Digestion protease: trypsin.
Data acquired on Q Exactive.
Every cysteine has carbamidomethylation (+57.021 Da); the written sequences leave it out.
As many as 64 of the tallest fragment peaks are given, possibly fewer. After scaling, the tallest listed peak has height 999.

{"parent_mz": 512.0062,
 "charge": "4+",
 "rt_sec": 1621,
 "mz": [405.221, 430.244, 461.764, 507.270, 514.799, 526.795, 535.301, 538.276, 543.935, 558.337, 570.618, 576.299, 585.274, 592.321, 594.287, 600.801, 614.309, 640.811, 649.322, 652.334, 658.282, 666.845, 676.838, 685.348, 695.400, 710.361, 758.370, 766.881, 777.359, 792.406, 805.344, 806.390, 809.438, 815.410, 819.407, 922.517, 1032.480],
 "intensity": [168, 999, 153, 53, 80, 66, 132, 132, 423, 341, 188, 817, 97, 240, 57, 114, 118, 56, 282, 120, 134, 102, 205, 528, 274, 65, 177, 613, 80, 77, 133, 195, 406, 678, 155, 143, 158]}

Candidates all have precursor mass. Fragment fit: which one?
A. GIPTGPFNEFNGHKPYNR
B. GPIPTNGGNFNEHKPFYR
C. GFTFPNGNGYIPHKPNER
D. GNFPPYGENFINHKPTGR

D, i.e. GNFPPYGENFINHKPTGR. How many b and y ions match? 0 for A, 0 for B, 1 for C and 14 for D.

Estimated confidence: 0.99
Ions assigned: 405.221 (y7^2); 430.244 (y4); 461.764 (y8^2); 526.795 (y9-17^2); 535.301 (y9^2); 543.935 (y14^3); 558.337 (y5); 576.299 (y15^3); 592.321 (y10^2); 658.282 (PPYGEN internal); 676.838 (y12-17^2); 685.348 (y12^2); 695.400 (y6); 758.370 (y13-17^2); 766.881 (y13^2); 792.406 (y7-17); 806.390 (y14-18^2); 809.438 (y7); 815.410 (y14^2); 922.517 (y8)